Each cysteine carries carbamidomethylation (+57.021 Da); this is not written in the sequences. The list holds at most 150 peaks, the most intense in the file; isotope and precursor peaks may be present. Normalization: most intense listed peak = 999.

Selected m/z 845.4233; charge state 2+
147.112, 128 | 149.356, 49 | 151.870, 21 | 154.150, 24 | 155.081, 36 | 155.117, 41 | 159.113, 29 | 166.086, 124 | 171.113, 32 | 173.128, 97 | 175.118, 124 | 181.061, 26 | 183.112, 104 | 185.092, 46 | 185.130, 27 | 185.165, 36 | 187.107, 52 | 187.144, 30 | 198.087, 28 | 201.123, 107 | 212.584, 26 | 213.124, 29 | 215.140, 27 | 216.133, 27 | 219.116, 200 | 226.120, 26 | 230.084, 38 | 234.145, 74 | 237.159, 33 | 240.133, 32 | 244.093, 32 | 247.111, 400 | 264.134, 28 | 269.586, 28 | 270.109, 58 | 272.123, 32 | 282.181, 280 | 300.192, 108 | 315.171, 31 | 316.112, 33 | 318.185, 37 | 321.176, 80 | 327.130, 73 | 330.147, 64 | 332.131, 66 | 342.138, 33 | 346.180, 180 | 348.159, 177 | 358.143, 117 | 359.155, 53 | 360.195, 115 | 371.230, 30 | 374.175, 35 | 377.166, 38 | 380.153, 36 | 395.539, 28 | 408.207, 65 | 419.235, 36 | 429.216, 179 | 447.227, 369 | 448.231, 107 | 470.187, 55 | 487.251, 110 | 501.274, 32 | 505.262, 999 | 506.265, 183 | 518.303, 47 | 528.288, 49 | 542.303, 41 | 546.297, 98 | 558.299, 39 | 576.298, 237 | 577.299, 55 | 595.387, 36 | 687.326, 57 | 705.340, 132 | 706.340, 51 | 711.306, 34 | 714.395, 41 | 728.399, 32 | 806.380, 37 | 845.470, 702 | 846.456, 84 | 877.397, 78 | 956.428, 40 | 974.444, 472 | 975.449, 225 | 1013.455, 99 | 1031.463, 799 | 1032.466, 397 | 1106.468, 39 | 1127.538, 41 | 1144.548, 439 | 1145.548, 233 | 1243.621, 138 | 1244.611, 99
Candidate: VTVM(+15.99)VLGPGDEAPSSSK
P(correct): 0.99
Modifications: oxidation on M4 | Elemental formula: C71H120N18O27S | Calculated monoisotopic mass: 1688.8291 Da | Share of listed intensity explained: 76% | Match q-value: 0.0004 | Neutral mass: 1688.832 Da | Residues whose order the peaks leave open: V1-T2, G9-D10
Assignments:
m/z 147.112: y1
m/z 155.081: GP internal
m/z 171.113: LG internal
m/z 173.128: a2
m/z 183.112: b2-H2O
m/z 185.092: PS internal
m/z 201.123: b2
m/z 216.133: y2-H2O
m/z 219.116: VM(+15.99)-CO internal
m/z 234.145: y2
m/z 247.111: VM(+15.99) internal
m/z 270.109: PGD internal
m/z 272.123: PSS internal
m/z 282.181: b3-H2O
m/z 300.192: b3
m/z 316.112: DEA internal
m/z 321.176: y3
m/z 327.130: GPGD internal
m/z 330.147: TVM(+15.99)-H2O internal
m/z 346.180: VM(+15.99)V internal
m/z 348.159: TVM(+15.99) internal
m/z 359.155: PSSS internal
m/z 360.195: M(+15.99)VL internal
m/z 408.207: y4
m/z 419.235: a4
m/z 429.216: b4-H2O
m/z 447.227: b4
m/z 448.231: b4 13C
m/z 470.187: PGDEA internal
m/z 487.251: y5-H2O
m/z 505.262: y5
m/z 506.265: y5 13C
m/z 518.303: a5
m/z 528.288: b5-H2O
m/z 546.297: b5
m/z 576.298: y6
m/z 577.299: y6 13C
m/z 687.326: y7-H2O
m/z 705.340: y7
m/z 706.340: y7 13C
m/z 877.397: y9
m/z 956.428: y10-H2O
m/z 974.444: y10
m/z 975.449: y10 13C
m/z 1013.455: y11-H2O
m/z 1031.463: y11
m/z 1032.466: y11 13C
m/z 1144.548: y12
m/z 1145.548: y12 13C
m/z 1243.621: y13

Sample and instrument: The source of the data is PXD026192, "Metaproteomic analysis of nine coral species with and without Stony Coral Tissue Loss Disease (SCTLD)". Experimental condition: organism: Meandrina meandrites; material: coral nubbin (tissue with skeleton). Protein cleavage by trypsin. Run on Orbitrap Fusion Lumos.